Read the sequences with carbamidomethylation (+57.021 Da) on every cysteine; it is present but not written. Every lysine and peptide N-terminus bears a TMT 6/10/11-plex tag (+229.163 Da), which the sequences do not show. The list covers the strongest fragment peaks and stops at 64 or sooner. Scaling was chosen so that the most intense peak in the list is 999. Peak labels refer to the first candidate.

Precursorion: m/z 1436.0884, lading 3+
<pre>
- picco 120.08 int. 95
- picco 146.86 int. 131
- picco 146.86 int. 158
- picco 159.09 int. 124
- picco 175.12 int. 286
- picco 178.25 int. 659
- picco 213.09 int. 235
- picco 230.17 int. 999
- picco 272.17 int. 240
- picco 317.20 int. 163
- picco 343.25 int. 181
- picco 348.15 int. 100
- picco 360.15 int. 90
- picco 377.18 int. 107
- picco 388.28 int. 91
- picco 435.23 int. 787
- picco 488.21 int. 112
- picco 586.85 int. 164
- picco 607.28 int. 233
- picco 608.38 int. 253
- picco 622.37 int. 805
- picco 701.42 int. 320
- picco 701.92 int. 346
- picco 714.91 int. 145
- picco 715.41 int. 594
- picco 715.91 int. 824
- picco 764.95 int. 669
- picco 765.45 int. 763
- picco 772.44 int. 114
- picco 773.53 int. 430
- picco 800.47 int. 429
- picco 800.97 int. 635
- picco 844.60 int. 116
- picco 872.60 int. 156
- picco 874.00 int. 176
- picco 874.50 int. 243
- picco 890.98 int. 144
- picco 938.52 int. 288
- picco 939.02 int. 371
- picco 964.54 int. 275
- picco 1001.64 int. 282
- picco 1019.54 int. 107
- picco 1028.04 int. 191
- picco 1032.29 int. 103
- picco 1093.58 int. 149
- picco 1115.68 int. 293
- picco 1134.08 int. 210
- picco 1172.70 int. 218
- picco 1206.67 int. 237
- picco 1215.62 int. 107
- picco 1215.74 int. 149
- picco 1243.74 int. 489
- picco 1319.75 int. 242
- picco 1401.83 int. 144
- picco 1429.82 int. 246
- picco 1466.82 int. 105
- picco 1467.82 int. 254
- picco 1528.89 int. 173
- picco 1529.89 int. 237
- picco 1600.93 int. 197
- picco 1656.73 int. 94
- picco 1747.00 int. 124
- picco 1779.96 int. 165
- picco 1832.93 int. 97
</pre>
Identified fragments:
175.12 → y(1)
272.17 → y(2)
435.23 → y(3)
607.28 → y(5)
964.54 → y(6)
1093.58 → y(7)
1206.67 → y(8)
1319.75 → y(9)
1466.82 → y(10)
1779.96 → y(13)
1028.04 → y(15)^2+
1134.08 → y(17)^2+
1215.62 → y(18)^2+
317.20 → b(1)
773.53 → b(3)
872.60 → b(4)
1001.64 → b(5)
1115.68 → b(6)
1172.70 → b(7)
586.85 → b(7)^2+
1243.74 → b(8)
622.37 → b(8)^2+
1429.82 → b(9)
715.41 → b(9)^2+
1528.89 → b(10)
764.95 → b(10)^2+
800.47 → b(11)^2+
1747.00 → b(12)
874.00 → b(12)^2+
938.52 → b(13)^2+
1019.54 → y(15)-NH3^2+
388.28 → a(2)
844.60 → a(4)
1215.74 → a(8)
1401.83 → a(9)
213.09 → internal PD
348.15 → internal AFE
360.15 → internal PDF
488.21 → internal PDFQ
120.08 → imm F
159.09 → imm W
230.17 → tag ion
715.91 → b(9)^2+ iso1
765.45 → b(10)^2+ iso1
800.97 → b(11)^2+ iso1
874.50 → b(12)^2+ iso1
939.02 → b(13)^2+ iso1
1467.82 → y(10) iso1
1529.89 → b(10) iso1
What it could be:
  SVKVENGAWVAFEYPDFQGQQFILEKGDYPR picked at isotope +1 [85%]
Intensity explained: 83%
Backbone bonds with an ion: 24 of 30
Taxon: Bos taurus
Neutral mass: 4305.243 Da (M+1 peak)

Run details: The study covers Homo sapiens and Bos taurus. Sample details: material: eye lens; extract: tryptic peptides, high-pH reversed-phase fraction; fraction: 4. Proteolysis was carried out with trypsin. MS/MS on Orbitrap Fusion Lumos, fragmentation by HCD.